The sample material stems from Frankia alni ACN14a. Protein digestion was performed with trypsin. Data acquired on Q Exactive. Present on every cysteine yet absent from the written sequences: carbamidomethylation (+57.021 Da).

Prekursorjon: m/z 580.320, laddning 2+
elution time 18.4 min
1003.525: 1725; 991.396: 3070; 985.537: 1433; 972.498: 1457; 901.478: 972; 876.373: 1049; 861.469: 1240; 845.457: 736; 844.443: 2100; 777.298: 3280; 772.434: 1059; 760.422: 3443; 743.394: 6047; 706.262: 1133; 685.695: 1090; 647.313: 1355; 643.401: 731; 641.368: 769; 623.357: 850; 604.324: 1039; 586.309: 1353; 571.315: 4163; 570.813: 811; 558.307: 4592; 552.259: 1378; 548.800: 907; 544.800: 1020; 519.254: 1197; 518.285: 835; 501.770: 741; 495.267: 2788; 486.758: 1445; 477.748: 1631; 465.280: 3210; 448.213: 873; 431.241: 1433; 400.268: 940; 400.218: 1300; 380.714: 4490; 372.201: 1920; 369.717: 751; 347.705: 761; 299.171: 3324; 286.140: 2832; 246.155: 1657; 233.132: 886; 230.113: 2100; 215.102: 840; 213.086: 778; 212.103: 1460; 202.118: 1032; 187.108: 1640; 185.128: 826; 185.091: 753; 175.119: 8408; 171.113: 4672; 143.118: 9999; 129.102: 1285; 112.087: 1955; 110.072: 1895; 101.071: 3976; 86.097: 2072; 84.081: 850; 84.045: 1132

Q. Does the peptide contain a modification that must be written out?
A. None to report.

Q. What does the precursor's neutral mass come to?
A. In daltons, 1158.625, from (m/z − 1.00728) × 2.

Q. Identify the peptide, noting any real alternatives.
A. AVQTPQGFRR
ID confidence: very strong

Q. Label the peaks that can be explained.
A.
  84.045 imm. Q-NH3
  101.071 imm. Q
  112.087 imm. R-NH3
  143.118 a2
  171.113 b2
  175.119 y1
  202.118 internal-QT-CO
  212.103 internal-QT-H2O
  230.113 internal-QT
  299.171 b3
  372.201 y6-NH3²⁺
  380.714 y6²⁺
  400.218 b4
  431.241 y7²⁺
  486.758 y8-NH3²⁺
  495.267 y8²⁺
  518.285 y4-NH3
  544.800 y9²⁺
  571.315 parent-H2O²⁺
  586.309 internal-PQGFR
  743.394 y6-NH3
  760.422 y6
  844.443 y7-NH3
  861.469 y7
  972.498 y8-NH3

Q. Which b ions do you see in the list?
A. b2, b3 and b4.

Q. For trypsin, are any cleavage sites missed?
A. No cut occurred after R9, so the count is 1.

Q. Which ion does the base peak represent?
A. The peak at m/z 143.118 is assigned to a2, which represents the first 2 residues (AV), charge 1+, minus CO.

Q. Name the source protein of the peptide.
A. 2-C-methyl-D-erythritol 4-phosphate cytidylyltransferase (ispD, Q0RBN7), residues 149 to 158.